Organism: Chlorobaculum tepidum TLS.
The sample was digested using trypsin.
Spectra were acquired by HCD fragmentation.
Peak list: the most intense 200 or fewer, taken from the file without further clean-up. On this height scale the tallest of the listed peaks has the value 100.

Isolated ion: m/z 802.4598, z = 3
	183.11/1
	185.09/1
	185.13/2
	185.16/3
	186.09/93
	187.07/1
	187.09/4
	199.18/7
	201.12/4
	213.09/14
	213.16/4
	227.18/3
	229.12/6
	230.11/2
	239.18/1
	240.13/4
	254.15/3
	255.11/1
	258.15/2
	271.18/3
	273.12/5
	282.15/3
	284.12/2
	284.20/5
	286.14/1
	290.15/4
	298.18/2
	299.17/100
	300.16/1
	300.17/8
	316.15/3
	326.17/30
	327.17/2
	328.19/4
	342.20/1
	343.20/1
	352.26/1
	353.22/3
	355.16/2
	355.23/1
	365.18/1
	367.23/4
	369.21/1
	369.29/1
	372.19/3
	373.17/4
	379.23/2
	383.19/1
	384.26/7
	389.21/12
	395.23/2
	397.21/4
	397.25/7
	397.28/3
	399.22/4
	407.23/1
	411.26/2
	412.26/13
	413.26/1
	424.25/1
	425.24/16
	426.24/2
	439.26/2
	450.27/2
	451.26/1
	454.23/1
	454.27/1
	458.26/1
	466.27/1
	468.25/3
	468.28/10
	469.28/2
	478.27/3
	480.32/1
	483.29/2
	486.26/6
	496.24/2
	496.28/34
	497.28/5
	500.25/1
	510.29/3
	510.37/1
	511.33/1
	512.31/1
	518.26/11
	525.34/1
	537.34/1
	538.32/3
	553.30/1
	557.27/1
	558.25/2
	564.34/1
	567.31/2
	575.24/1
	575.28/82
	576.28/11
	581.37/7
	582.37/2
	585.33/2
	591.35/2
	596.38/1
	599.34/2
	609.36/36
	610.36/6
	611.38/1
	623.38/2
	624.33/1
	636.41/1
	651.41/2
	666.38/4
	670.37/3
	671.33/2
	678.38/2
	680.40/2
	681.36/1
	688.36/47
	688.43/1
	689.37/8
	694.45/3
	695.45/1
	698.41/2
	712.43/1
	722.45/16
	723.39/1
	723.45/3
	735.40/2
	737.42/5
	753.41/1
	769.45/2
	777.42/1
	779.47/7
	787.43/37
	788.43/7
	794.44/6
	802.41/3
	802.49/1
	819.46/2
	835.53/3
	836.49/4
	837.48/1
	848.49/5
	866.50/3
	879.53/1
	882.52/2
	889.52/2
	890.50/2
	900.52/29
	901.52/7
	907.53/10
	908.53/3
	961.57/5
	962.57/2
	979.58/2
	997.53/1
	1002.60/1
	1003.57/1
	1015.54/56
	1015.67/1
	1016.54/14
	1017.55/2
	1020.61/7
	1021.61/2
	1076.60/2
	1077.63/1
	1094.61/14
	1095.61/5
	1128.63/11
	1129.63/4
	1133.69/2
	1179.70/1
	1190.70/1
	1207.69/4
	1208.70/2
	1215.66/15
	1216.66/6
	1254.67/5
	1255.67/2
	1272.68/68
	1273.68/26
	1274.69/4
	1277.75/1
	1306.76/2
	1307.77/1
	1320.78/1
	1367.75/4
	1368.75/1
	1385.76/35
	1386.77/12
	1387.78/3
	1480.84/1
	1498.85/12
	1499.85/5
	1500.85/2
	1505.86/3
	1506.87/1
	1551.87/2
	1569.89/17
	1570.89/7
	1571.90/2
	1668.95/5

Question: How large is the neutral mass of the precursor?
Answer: Neutral mass: 2404.358 Da; formula: (m/z − 1.00728) × 3.

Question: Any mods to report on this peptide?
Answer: No, none to report.

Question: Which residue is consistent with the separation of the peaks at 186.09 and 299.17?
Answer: The separation is 113.08, consistent with leucine or isoleucine (L/I) at residue mass 113.08.

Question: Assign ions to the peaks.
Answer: 290.15 = y2+ | 389.21 = y3+ | 518.26 = y4+ | 575.28 = y5+ | 688.36 = y6+ | 787.43 = y7+ | 900.52 = y8+ | 1015.54 = y9+ | 1128.63 = y10+ | 1215.66 = y11+ | 1272.68 = y12+ | 1385.76 = y13+ | 1498.85 = y14+ | 1569.89 = y15+ | 1668.95 = y16+ | 186.09 = b2+ | 299.17 = b3+ | 412.26 = b4+ | 624.33 = b6+ | 737.42 = b7+ | 836.49 = b8+ | 907.53 = b9+ | 1020.61 = b10+ | 1133.69 = b11+ | 1277.75 = b13+ | 1505.86 = b15+ | 273.12 = y2-NH3+ | 372.19 = y3-NH3+ | 500.25 = y4-H2O+ | 557.27 = y5-H2O+ | 558.25 = y5-NH3+ | 671.33 = y6-NH3+ | 997.53 = y9-H2O+ | 1254.67 = y12-H2O+ | 1367.75 = y13-H2O+ | 1480.84 = y14-H2O+ | 1551.87 = y15-H2O+ | 882.52 = y17-H2O++ | 282.15 = b3-NH3+ | 395.23 = b4-NH3+ | 819.46 = b8-NH3+ | 889.52 = b9-H2O+ | 890.50 = b9-NH3+ | 1002.60 = b10-H2O+ | 271.18 = a3+ | 384.26 = a4+ | 879.53 = a9+ | 183.11 = SI-H2O internal | 185.09 = PD-CO internal | 185.13 = AI internal | 185.16 = LV-CO internal | 187.07 = GE internal | 199.18 = LI-CO internal | 201.12 = SI internal | 213.09 = PD internal | 213.16 = LV internal | 227.18 = LI internal | 229.12 = DL internal | 240.13 = IGS-H2O internal | 258.15 = IGS internal | 284.20 = LVA internal | 286.14 = GEV internal | 300.16 = LGE internal | 316.15 = SID internal | 326.17 = IPD internal | 328.19 = DLV internal | 342.20 = IDI internal | 355.23 = QLI internal | 373.17 = GSID internal | 397.28 = LVAI internal | 399.22 = DLVA internal | 425.24 = PDLV internal | 439.26 = LIPD internal | 496.28 = PDLVA internal | 609.36 = PDLVAI internal | 187.09 = b2+ iso1 | 300.17 = b3+ iso1 | 327.17 = IPD internal iso1 | 413.26 = b4+ iso1 | 426.24 = PDLV internal iso1 | 497.28 = PDLVA internal iso1 | 576.28 = y5+ iso1 | 610.36 = PDLVAI internal iso1 | 689.37 = y6+ iso1 | 788.43 = y7+ iso1 | 901.52 = y8+ iso1 | 908.53 = b9+ iso1 | 1016.54 = y9+ iso1 | 1017.55 = y9+ iso2 | 1021.61 = b10+ iso1 | 1129.63 = y10+ iso1 | 1216.66 = y11+ iso1 | 1255.67 = y12-H2O+ iso1 | 1273.68 = y12+ iso1 | 1274.69 = y12+ iso2 | 1368.75 = y13-H2O+ iso1 | 1386.77 = y13+ iso1 | 1387.78 = y13+ iso2 | 1499.85 = y14+ iso1 | 1500.85 = y14+ iso2 | 1506.87 = b15+ iso1 | 1570.89 = y15+ iso1 | 1571.90 = y15+ iso2

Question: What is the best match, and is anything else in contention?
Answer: GQLIPDLVAIIGSIDIVLGEVDR
Estimated confidence: 0.99
Next best: n/a

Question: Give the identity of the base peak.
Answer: That peak, m/z 299.17, is b3+: the first 3 residues (GQL), charge 1+.

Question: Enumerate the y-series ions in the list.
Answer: y2, y3, y4, y5, y6, y7, y8, y9, y10, y11, y12, y13, y14, y15 and y16.

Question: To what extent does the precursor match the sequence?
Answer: m/z calculated: 802.4599. Resulting error: -0.1 ppm.